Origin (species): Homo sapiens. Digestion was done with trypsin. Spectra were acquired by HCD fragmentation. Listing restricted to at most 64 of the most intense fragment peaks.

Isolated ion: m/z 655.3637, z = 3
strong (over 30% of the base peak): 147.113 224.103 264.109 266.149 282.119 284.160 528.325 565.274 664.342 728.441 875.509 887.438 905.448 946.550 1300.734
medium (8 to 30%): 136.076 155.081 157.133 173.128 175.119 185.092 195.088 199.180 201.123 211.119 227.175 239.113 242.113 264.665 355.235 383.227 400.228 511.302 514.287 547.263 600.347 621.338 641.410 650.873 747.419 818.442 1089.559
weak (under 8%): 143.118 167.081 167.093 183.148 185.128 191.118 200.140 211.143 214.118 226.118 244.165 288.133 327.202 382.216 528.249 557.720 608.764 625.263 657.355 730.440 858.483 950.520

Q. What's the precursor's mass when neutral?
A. The m/z less the proton mass (1.00728), all multiplied by 3, is 1963.069 Da.

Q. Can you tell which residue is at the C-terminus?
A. Lysine, i.e. K.

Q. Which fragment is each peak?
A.
b6	664.34
y4	528.33
y7	875.51
y6	728.44
y8	946.55
y12	1300.73
b9	905.45
PGS-H2O internal	224.10
b9-H2O	887.44
PSV internal	284.16
y1	147.11
b2	282.12
PSV-H2O internal	266.15
b2-H2O	264.11
b5	565.27
PGS internal	242.11
y12²⁺	650.87
y4-NH3	511.30
PSVV internal	383.23
PS internal	185.09
b5-H2O	547.26
y5	641.41
PG internal	155.08
SI internal	201.12
SI-CO internal	173.13
IA-CO internal	157.13
y4²⁺	264.67
b11	1089.56
PQ internal	226.12
PS-H2O internal	167.08
LP-CO internal	183.15
IA internal	185.13
LP internal	211.14
y7-NH3	858.48
PQR internal	382.22

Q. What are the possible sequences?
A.
  (carb)-THPSVVPGSIAFSLPQRK (prob. 0.99)

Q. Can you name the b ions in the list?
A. b2, b5, b6, b9 and b11.

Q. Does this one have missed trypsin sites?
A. Missed sites: 1, after R17.

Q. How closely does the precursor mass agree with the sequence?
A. The calculated m/z comes out at 655.3619, for an error of +2.7 ppm.

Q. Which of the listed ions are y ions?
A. y1, y4, y5, y6, y7, y8 and y12.